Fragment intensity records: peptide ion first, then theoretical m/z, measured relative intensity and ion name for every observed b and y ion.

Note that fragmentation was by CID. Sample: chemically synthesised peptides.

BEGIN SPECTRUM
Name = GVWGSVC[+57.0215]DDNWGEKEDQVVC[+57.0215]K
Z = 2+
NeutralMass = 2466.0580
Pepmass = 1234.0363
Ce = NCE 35
#mass/charge	Rel. Int. (%)	Annotation
1980.843	5	y16
1962.792	10	b17
1881.774	27	y15
1834.734	68	b16
1721.744	28	y14
1719.707	17	b15
1606.717	66	y13
1590.664	14	b14
1491.690	95	y12
1462.569	13	b13
1377.647	33	y11
1333.527	2	b12
1276.505	15	b11
1205.526	8	y20^2+
1191.567	74	y10
1160.984	11	b20^2+
1155.991	100	y19^2+
1134.546	16	y9
1090.426	8	b10
1080.968	5	b19^2+
1062.952	62	y18^2+
1034.441	19	y17^2+
1031.434	10	b18^2+
1005.503	51	y8
990.925	21	y16^2+
981.900	2	b17^2+
976.383	26	b9
941.391	28	y15^2+
917.870	5	b16^2+
877.408	32	y7
861.356	12	b8
860.357	9	b15^2+
803.862	5	y13^2+
795.836	2	b14^2+
748.366	32	y6
746.329	7	b7
689.327	2	y11^2+
633.339	61	y5
586.298	11	b6
505.280	12	y4
487.230	8	b5
406.212	22	y3
400.198	4	b4
END SPECTRUM

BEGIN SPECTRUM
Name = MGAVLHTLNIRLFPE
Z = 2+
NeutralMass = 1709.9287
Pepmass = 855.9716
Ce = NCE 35
#mass/charge	Rel. Int. (%)	Annotation
1466.830	15	b13
1451.837	1	y12
1352.769	7	y11
1319.762	3	b12
1239.684	24	y10
1206.678	3	b11
1102.625	25	y9
1050.576	8	b10
1001.578	15	y8
937.492	4	b9
888.494	12	y7
823.449	9	b8
790.451	4	y14^2+
782.445	22	b14^2+
774.451	10	y6
761.941	3	y13^2+
733.919	100	b13^2+
726.422	9	y12^2+
710.365	8	b7
676.888	5	y11^2+
661.367	14	y5
660.384	16	b12^2+
620.346	9	y10^2+
609.318	12	b6
603.842	4	b11^2+
472.259	3	b5
444.751	3	y7^2+
392.182	4	y3
359.175	2	b4
260.106	2	b3
245.113	5	y2
END SPECTRUM

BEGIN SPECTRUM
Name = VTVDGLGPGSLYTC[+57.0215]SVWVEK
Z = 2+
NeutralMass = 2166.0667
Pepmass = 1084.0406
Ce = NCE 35
#mass/charge	Rel. Int. (%)	Annotation
1891.926	14	b18
1867.890	6	y17
1792.857	9	b17
1752.863	10	y16
1695.841	9	y15
1606.778	13	b16
1582.757	100	y14
1525.736	78	y13
1507.710	6	b15
1428.683	4	y12
1420.678	7	b14
1371.661	36	y11
1284.629	39	y10
1260.647	41	b13
1171.545	63	y9
1159.599	6	b12
1034.506	23	y19^2+
1008.482	90	y8
996.536	14	b11
983.983	74	y18^2+
934.448	57	y17^2+
907.434	30	y7
883.452	17	b10
876.935	41	y16^2+
848.424	44	y15^2+
796.420	13	b9
791.882	29	y14^2+
763.371	16	y13^2+
747.404	17	y6
739.398	19	b8
714.845	6	y12^2+
686.334	7	y11^2+
660.372	6	y5
642.346	8	b7
585.324	11	b6
561.303	40	y4
472.240	4	b5
415.219	8	b4
375.224	6	y3
END SPECTRUM

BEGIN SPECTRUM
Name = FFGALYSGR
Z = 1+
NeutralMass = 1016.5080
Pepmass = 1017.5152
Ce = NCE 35
#mass/charge	Rel. Int. (%)	Annotation
870.447	62	y8
843.404	21	b8
786.382	22	b7
723.378	100	y7
699.350	63	b6
666.357	34	y6
595.320	47	y5
536.287	65	b5
482.236	55	y4
423.203	56	b4
352.166	77	b3
319.172	12	y3
295.144	6	b2
END SPECTRUM

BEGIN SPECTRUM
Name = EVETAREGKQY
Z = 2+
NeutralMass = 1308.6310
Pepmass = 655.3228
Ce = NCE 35
#mass/charge	Rel. Int. (%)	Annotation
1081.527	13	y9
1000.506	62	b9
952.485	19	y8
872.411	3	b8
851.437	15	y7
815.389	16	b7
780.400	9	y6
686.347	10	b6
624.299	20	y5
590.801	19	y10^2+
564.786	100	b10^2+
541.267	18	y9^2+
500.757	4	b9^2+
495.256	10	y4
476.746	14	y8^2+
438.235	2	y3
408.198	3	b7^2+
358.161	2	b3
312.653	1	y5^2+
310.140	12	y2
229.118	4	b2
END SPECTRUM